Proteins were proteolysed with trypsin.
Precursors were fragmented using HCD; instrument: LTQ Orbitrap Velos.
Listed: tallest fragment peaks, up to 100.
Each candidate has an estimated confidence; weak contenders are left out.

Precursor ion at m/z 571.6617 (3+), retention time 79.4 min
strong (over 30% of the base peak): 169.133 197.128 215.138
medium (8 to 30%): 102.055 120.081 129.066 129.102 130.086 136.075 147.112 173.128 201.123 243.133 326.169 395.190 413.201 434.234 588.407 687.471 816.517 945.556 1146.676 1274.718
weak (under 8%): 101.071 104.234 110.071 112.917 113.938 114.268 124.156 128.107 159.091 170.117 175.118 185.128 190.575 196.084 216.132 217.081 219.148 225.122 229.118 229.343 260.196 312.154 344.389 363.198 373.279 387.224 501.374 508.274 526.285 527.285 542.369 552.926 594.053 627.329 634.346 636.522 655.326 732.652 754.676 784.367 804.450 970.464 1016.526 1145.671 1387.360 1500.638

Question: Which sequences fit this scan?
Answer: EIPVESIEEVSKIIK, confident, 99%

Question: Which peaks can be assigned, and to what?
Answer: 102.055 = a1+, 129.102 = y1-H2O+, 130.086 = y1-NH3+, 147.112 = y1+, 215.138 = a2+, 225.122 = b2-H2O+, 243.133 = b2+, 260.196 = y2+, 326.169 = PVE internal, 373.279 = y3+, 413.201 = PVES internal, 501.374 = y4+, 526.285 = PVESI internal, 588.407 = y5+, 627.329 = a6+, 655.326 = b6+, 687.471 = y6+, 816.517 = y7+, 945.556 = y8+, 1145.671 = y10+, 1146.676 = y10+ 13C, 1274.718 = y11+

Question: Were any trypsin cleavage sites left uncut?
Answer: Uncut after K12; total 1.